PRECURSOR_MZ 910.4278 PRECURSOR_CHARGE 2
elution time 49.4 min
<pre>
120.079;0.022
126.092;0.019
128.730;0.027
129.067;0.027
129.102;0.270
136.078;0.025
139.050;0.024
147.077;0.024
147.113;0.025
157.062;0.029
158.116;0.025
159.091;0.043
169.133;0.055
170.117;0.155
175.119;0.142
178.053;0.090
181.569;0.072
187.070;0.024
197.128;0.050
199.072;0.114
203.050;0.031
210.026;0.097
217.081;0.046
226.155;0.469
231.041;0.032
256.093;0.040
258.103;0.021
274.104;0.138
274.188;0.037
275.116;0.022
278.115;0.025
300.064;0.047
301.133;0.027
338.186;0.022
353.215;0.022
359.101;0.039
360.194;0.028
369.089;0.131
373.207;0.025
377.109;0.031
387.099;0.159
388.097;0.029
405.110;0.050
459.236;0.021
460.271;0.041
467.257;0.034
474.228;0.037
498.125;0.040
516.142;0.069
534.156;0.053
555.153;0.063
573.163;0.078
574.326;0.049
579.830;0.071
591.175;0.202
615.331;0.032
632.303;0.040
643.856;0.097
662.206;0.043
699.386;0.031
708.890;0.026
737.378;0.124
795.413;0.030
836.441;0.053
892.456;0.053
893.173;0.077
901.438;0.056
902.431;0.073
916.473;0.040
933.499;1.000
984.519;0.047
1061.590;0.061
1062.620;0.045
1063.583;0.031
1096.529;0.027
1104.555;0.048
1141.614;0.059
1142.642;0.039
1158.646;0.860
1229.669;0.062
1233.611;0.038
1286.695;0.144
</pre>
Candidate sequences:
1. C[+39.9949]SSSEGAPKPVYNWVR | moderate, 75%
Peak labels: 933.499 -> y7, 1158.646 -> y9, 226.155 -> int. PK, 591.175 -> b6, 387.099 -> b4-H2O, 1286.695 -> y11, 175.119 -> y1, 274.104 -> int. SEG, 737.378 -> y5, 199.072 -> int. SE-H2O, 643.856 -> y11²⁺, 573.163 -> b6-H2O, 579.830 -> y9²⁺, 516.142 -> b5-H2O, 1229.669 -> y10, 1061.590 -> y8, 1141.614 -> y9-NH3, 901.438 -> prec-H2O²⁺, 169.133 -> int. PV-CO, 836.441 -> y6, 534.156 -> b5, 405.110 -> b4, 197.128 -> int. PV, 300.064 -> b3-H2O, 217.081 -> int. SE, 159.091 -> immonium W, 662.206 -> b7, 460.271 -> y3, 916.473 -> y7-NH3, 256.093 -> int. SEG-H2O, 274.188 -> y2, 231.041 -> b2, 699.386 -> int. PKPVYN, 203.050 -> a2, 795.413 -> y14²⁺, 360.194 -> int. PVY, 301.133 -> int. NW, 129.067 -> int. GA, 278.115 -> int. YN, 136.078 -> immonium Y, 187.070 -> int. EG

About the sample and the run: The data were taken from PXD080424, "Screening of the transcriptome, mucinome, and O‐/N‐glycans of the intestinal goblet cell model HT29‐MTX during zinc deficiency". Sample organism: Homo sapiens. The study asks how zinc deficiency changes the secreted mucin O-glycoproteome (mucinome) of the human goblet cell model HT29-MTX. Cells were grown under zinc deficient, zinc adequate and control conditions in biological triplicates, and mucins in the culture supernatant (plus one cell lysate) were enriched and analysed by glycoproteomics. Proteolytic enzyme: trypsin. The measurements used Orbitrap Eclipse as the mass spectrometer and HCD for fragmentation.